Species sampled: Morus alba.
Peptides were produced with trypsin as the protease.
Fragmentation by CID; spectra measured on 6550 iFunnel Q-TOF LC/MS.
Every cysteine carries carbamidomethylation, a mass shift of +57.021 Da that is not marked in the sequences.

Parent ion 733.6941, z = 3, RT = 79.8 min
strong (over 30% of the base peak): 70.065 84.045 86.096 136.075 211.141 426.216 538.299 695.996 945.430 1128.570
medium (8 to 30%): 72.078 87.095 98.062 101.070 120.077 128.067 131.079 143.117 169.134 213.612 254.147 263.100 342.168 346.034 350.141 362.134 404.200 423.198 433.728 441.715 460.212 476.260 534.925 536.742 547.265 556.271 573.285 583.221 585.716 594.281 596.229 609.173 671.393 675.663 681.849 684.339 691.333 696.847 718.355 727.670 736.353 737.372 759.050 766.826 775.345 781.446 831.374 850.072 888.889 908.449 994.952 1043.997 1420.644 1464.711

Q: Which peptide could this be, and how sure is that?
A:
1) IPVGGNLQSFDYTAYFHNR - 99%

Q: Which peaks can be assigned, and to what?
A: 426.216 [y3+], 213.612 [y3++], 573.285 [y4+], 736.353 [y5+], 404.200 [y6++], 908.449 [y7+], 1420.644 [y11+], 831.374 [y13++], 945.430 [y16++], 994.952 [y17++], 695.996 [y18+++], 211.141 [b2+], 538.299 [b6+], 1128.570 [b11+], 556.271 [y4-NH3+], 70.065 [P immonium], 72.078 [V immonium], 84.045 [Q-NH3 immonium], 86.096 [L/I immonium], 101.070 [Q immonium], 136.075 [Y immonium]